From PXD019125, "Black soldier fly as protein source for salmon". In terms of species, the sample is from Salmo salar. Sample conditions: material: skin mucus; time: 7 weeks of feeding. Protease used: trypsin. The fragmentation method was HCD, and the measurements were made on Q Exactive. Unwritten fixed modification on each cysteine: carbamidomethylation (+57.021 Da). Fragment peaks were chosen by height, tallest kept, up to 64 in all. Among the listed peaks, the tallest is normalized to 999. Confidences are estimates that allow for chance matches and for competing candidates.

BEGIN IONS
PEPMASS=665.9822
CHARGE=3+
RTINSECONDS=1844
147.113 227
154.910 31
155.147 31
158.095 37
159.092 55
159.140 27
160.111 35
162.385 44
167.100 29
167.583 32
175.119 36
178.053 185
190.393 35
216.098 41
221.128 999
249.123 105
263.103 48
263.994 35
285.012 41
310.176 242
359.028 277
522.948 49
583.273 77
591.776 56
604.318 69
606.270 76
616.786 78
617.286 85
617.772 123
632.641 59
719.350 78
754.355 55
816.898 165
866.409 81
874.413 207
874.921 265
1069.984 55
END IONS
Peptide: TFDGKRFDFQGNCIYK
Posterior probability: 0.90
Bonds covered: 5 of 15; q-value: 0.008
Peak assignments:
- y1, 147.113
- a2, 221.128
- b2, 249.123
- internal FD, 263.103
- y2, 310.176
- y6, 754.355
- y13^2+, 816.898
- y14^2+, 874.413
- y14^2+ isotope, 874.921